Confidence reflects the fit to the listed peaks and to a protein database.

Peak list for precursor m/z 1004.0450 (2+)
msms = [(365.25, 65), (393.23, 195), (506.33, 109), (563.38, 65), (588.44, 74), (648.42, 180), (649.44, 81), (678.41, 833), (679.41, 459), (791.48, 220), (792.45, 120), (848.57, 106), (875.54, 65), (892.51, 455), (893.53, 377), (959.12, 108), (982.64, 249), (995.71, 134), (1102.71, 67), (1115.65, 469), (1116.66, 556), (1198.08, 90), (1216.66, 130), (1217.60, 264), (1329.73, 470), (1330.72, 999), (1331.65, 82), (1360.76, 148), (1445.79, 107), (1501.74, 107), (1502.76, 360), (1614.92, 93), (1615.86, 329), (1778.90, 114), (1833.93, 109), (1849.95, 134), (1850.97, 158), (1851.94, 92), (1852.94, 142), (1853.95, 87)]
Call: (+229.16)-YLGDLTPLQESC(+57.02)LIR [99%]
Modifications: a TMT 6/10/11-plex tag on the N-terminus and carbamidomethylation on C12
Monoisotopic mass: 2006.0710 Da
Precursor mass error: +2.2 ppm
Share of listed intensity explained: 46%
Protein match: SEC14-like protein 1 (SEC14L1, Q92503)
Protein positions: 247-261
Measured neutral mass: 2006.075 Da
What each peak is:
b4 678.41
y11 1329.73
y9 1115.65
b4 13C 679.41
b6 892.51
b5 791.48
b1 393.23
y5 648.42
y10 1216.66
b5 13C 792.45
b2 506.33
y13 1501.74
y14 1614.92
y5 13C 649.44
b8 1102.71
b6-17 875.54
a1 365.25
b3 563.38

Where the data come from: The sample comes from Homo sapiens. The sample: run type: fraction series; strain: Jurkat; material: cells; health: T-cell acute lymphoblastic leukemia cell line; time: 4 hours; tmt channels: vehicle (DMSO) x3, ALV1 1 µM, ALV2 1 µM; fraction: 7. Digestion enzyme: trypsin. Spectra were acquired by CID fragmentation; the instrument was Orbitrap Fusion Lumos. Fragments were measured at unit resolution, so match them within 0.5 m/z.